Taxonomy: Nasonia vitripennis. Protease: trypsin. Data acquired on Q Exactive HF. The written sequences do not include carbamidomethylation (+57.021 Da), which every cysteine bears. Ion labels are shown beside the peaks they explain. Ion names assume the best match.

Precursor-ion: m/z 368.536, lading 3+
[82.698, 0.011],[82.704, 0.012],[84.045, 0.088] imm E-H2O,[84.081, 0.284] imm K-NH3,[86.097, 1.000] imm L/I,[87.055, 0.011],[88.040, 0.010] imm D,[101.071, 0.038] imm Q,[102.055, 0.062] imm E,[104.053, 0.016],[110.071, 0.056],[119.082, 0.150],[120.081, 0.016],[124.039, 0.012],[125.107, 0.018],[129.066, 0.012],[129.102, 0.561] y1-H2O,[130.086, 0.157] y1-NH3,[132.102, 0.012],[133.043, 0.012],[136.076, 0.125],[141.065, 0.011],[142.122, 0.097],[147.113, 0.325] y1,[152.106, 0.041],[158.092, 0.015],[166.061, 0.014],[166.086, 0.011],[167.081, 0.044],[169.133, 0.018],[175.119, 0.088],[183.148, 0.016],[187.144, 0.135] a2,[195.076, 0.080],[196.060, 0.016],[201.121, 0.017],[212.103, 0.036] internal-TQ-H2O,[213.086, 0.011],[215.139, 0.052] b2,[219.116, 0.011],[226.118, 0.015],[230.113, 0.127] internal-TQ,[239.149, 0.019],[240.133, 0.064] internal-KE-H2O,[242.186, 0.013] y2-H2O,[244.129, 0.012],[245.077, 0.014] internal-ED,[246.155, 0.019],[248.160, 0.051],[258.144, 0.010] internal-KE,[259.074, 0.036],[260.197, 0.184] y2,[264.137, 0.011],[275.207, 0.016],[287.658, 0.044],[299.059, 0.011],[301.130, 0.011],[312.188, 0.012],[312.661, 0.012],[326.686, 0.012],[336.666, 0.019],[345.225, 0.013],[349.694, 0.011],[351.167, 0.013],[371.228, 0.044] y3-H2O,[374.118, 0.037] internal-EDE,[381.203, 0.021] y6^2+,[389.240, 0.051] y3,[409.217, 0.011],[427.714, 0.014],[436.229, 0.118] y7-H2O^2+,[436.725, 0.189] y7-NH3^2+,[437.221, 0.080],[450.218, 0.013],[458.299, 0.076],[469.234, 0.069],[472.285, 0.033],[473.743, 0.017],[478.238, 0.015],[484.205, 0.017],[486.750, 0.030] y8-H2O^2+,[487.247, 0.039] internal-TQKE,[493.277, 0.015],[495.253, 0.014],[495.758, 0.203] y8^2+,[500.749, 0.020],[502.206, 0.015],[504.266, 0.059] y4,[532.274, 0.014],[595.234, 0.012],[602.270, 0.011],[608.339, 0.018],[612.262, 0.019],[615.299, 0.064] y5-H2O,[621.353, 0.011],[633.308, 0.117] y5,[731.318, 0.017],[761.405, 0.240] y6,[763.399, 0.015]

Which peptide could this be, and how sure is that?
LTQKEDELK
Probability correct: 99%

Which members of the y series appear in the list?
y1, y2, y3, y4, y5, y6 and y8.